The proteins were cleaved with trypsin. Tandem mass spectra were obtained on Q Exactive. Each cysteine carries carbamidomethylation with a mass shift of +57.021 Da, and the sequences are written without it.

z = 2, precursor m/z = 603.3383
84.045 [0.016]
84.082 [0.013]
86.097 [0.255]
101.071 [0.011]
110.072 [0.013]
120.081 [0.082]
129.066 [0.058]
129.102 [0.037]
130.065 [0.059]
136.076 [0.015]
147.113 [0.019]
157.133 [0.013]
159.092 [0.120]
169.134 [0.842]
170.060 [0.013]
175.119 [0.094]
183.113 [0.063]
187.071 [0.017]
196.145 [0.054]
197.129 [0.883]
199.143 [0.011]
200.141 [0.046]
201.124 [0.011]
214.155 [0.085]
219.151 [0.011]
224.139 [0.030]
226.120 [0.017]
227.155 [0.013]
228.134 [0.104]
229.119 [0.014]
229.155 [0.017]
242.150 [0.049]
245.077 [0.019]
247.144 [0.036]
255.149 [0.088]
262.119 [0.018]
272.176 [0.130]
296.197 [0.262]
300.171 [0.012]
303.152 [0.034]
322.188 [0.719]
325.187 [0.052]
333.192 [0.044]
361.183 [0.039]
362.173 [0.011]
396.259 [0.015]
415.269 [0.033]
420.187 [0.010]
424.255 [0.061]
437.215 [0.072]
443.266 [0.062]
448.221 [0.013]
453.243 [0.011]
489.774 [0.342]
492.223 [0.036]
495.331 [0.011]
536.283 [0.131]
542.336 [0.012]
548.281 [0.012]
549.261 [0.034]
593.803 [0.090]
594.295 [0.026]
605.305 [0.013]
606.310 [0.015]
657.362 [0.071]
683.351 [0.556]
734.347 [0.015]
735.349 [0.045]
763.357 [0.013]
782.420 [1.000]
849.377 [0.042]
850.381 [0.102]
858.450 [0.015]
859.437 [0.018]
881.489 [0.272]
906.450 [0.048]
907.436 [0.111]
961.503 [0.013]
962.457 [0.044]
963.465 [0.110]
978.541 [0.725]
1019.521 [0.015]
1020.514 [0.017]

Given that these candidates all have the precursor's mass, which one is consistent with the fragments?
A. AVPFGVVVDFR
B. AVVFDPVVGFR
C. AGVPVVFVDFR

Candidate C: AGVPVVFVDFR. Matches (b and y ions) = 4 for A, 2 for B and 13 for C.

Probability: 0.99
Labelled peaks:
mz,ion
101.071,a2
120.081,Imm-F
129.066,b2
169.134,int. VP-CO
175.119,y1
197.129,int. VP
199.143,int. VV
200.141,a3
219.151,int. VF-CO
228.134,b3
247.144,int. VF
296.197,int. VPV
322.188,y2
325.187,b4
362.173,int. FVD
396.259,a5
420.187,y3-NH3
424.255,b5
437.215,y3
443.266,int. PVVF
489.774,y8++
536.283,y4
542.336,int. PVVFV
657.362,int. PVVFVD
683.351,y5
782.420,y6
881.489,y7
978.541,y8